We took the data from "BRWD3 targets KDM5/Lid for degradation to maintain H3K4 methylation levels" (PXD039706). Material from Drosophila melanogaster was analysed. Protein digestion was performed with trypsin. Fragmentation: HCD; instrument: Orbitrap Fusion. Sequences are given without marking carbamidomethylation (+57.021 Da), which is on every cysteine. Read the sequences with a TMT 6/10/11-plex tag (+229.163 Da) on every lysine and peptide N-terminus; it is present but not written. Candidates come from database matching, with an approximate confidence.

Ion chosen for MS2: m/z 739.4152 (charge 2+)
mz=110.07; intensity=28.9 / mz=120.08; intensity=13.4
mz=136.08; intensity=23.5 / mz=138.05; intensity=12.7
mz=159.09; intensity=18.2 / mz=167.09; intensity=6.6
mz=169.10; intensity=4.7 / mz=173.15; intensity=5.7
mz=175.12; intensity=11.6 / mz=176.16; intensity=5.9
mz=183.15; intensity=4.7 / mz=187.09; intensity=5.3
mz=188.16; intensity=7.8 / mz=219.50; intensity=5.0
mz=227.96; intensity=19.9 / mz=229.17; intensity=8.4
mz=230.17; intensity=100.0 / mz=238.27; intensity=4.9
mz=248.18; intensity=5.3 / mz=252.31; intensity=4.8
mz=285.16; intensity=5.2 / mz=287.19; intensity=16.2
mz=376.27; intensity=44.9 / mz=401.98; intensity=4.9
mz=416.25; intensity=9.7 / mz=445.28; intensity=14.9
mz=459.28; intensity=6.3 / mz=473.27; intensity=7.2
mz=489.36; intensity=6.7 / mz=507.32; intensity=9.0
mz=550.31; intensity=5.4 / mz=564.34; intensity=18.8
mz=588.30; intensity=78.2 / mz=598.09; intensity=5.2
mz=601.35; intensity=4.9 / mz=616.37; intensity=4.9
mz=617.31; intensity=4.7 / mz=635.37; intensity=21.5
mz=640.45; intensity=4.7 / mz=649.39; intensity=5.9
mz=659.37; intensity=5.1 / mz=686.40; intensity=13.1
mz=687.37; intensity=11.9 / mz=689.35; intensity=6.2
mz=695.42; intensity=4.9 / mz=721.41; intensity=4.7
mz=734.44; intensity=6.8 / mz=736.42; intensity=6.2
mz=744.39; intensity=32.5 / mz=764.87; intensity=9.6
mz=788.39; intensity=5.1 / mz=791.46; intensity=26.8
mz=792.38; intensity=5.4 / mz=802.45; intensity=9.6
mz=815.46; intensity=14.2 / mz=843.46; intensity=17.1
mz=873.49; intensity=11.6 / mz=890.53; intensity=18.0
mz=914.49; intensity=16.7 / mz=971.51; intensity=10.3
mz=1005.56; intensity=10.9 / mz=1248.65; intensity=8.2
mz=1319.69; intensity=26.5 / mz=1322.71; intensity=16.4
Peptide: GWDVGVAGMK, 99%
Modified residues: only the fixed ones | Elemental formula: C61[13C]8H110N14[15N]2O17S | Theoretical neutral mass: 1476.8165 Da | Precursor error: -0.4 ppm | Backbone bonds with an ion: 9 of 9 | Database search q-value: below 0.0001 | Protein: 39 kDa FK506-binding nuclear protein (Fkbp39, P54397) | Measured neutral mass: 1476.816 Da | Order taken from the database: none
Explained peaks:
mz=110.07; intensity=28.9; label=none / mz=120.08; intensity=13.4; label=none
mz=136.08; intensity=23.5; label=none / mz=138.05; intensity=12.7; label=none
mz=159.09; intensity=18.2; label=imm. W / mz=167.09; intensity=6.6; label=none
mz=169.10; intensity=4.7; label=none / mz=173.15; intensity=5.7; label=none
mz=175.12; intensity=11.6; label=none / mz=176.16; intensity=5.9; label=none
mz=183.15; intensity=4.7; label=none / mz=187.09; intensity=5.3; label=none
mz=188.16; intensity=7.8; label=none / mz=219.50; intensity=5.0; label=none
mz=227.96; intensity=19.9; label=none / mz=229.17; intensity=8.4; label=none
mz=230.17; intensity=100.0; label=tag ion / mz=238.27; intensity=4.9; label=none
mz=248.18; intensity=5.3; label=none / mz=252.31; intensity=4.8; label=none
mz=285.16; intensity=5.2; label=internal-GVAG / mz=287.19; intensity=16.2; label=b1
mz=376.27; intensity=44.9; label=y1 / mz=401.98; intensity=4.9; label=none
mz=416.25; intensity=9.7; label=none / mz=445.28; intensity=14.9; label=a2
mz=459.28; intensity=6.3; label=none / mz=473.27; intensity=7.2; label=b2
mz=489.36; intensity=6.7; label=none / mz=507.32; intensity=9.0; label=y2
mz=550.31; intensity=5.4; label=none / mz=564.34; intensity=18.8; label=y3
mz=588.30; intensity=78.2; label=b3 / mz=598.09; intensity=5.2; label=none
mz=601.35; intensity=4.9; label=none / mz=616.37; intensity=4.9; label=none
mz=617.31; intensity=4.7; label=none / mz=635.37; intensity=21.5; label=y4
mz=640.45; intensity=4.7; label=none / mz=649.39; intensity=5.9; label=none
mz=659.37; intensity=5.1; label=a4 / mz=686.40; intensity=13.1; label=none
mz=687.37; intensity=11.9; label=b4 / mz=689.35; intensity=6.2; label=none
mz=695.42; intensity=4.9; label=none / mz=721.41; intensity=4.7; label=none
mz=734.44; intensity=6.8; label=y5 / mz=736.42; intensity=6.2; label=none
mz=744.39; intensity=32.5; label=b5 / mz=764.87; intensity=9.6; label=none
mz=788.39; intensity=5.1; label=none / mz=791.46; intensity=26.8; label=y6
mz=792.38; intensity=5.4; label=none / mz=802.45; intensity=9.6; label=none
mz=815.46; intensity=14.2; label=a6 / mz=843.46; intensity=17.1; label=b6
mz=873.49; intensity=11.6; label=none / mz=890.53; intensity=18.0; label=y7
mz=914.49; intensity=16.7; label=b7 / mz=971.51; intensity=10.3; label=b8
mz=1005.56; intensity=10.9; label=y8 / mz=1248.65; intensity=8.2; label=none
mz=1319.69; intensity=26.5; label=none / mz=1322.71; intensity=16.4; label=none